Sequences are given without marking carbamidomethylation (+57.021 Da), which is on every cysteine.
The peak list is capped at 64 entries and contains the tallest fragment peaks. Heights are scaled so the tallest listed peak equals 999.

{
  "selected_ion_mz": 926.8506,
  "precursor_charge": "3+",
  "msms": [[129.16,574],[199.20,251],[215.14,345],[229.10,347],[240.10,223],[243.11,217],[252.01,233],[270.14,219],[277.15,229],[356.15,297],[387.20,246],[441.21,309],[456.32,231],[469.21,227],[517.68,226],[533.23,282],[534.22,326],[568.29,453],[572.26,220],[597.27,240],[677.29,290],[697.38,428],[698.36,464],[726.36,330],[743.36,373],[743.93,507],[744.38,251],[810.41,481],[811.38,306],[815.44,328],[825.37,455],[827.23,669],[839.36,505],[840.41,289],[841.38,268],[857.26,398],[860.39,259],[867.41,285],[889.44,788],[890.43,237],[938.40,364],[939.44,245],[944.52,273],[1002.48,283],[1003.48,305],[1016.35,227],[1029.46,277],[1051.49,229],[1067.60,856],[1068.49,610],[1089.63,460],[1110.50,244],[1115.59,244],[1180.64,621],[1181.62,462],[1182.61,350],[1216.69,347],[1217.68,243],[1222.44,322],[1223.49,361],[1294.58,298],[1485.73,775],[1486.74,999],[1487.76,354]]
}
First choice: IEKPEEIVEIIPTATLIDIQKEEK
Est. probability: 99%
Competing matches: -
PTMs: none; Formula: C125H212N28O42; Error: -0.5 ppm; Bond coverage: 14 of 23; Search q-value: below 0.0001; Protein's organism: Trichodesmium erythraeum; Stretches of unproven order: I1-E2, K3-E5, P12-A14, I19-Q20, K21-K24
Ions assigned:
1067.60,b9
889.44,y7
1485.73,y13
1180.64,b10
1068.49,b9 isotope
129.16,y1-H2O
839.36,b7
1181.62,b10 isotope
743.36,y13^2
938.40,b8
1216.69,y10
215.14,a2
726.36,b6
534.22,b9^2
1003.48,b18^2
840.41,b7 isotope
1002.48,y8
533.23,y4
387.20,y3-H2O
939.44,b8 isotope
1115.59,y9
1217.68,y10 isotope
597.27,b5
890.43,y7 isotope
243.11,b2

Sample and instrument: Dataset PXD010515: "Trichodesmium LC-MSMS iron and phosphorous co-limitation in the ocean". In terms of species, the sample is from Trichodesmium erythraeum IMS101. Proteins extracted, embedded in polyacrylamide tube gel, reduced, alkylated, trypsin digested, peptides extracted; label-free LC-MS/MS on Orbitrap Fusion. Cleaved with trypsin. Source instrument: Orbitrap Fusion. Low-resolution MS/MS; allow 0.5 m/z on fragment masses.